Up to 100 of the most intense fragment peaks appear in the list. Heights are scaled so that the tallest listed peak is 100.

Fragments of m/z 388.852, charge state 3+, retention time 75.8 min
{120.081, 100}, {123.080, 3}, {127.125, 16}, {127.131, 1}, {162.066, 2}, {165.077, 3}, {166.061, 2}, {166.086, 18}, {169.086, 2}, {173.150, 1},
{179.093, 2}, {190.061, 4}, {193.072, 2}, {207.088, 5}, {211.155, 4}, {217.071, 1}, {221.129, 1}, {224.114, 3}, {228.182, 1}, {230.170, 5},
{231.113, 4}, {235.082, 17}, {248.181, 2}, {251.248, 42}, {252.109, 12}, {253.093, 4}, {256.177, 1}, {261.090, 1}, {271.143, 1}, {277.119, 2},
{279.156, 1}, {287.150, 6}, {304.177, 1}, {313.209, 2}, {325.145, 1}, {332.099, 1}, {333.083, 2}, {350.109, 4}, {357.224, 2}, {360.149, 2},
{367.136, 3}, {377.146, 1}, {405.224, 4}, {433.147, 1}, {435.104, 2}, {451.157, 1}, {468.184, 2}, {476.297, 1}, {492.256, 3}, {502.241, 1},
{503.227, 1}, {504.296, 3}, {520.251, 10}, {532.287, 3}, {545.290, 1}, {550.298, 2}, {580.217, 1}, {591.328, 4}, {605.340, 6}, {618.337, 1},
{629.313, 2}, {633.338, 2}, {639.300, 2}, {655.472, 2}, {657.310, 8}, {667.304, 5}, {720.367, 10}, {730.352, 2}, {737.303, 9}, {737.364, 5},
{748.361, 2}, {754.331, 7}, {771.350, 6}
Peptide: NHDTFRVEF (confidence 0.99)
Formula: C52H73N15O16
Calculated mass: 1163.5360 Da
Explained intensity: 51%
Bond coverage: 6 of 8
Order not fixed by the main ion series: N1-H2, V7-E8
Ions assigned:
120.081: imm. F
166.086: y1+
224.114: a2+
228.182: internal-RV-CO
235.082: b2-NH3+
252.109: b2+
253.093: internal-HD
256.177: internal-RV
277.119: y2-H2O+
304.177: internal-FR
350.109: b3-NH3+
367.136: b3+
405.224: internal-TFR
451.157: b4-NH3+
468.184: b4+
504.296: internal-TFRV
520.251: internal-DTFR
532.287: y4-H2O+
550.298: y4+
754.331: b6-NH3+
771.350: b6+

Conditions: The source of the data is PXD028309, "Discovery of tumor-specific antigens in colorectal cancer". Sample organism: Homo sapiens. The sample: material: colon tissue (tumor and matched normal adjacent tissue); clinical group: colorectal cancer patient; extract: MHC class I immunoprecipitation (W6/32); tmt channels: normal adjacent tissue (126) and tumor (127N). Digestion: none; peptides measured without protease treatment. Data acquired on Orbitrap Exploris 480.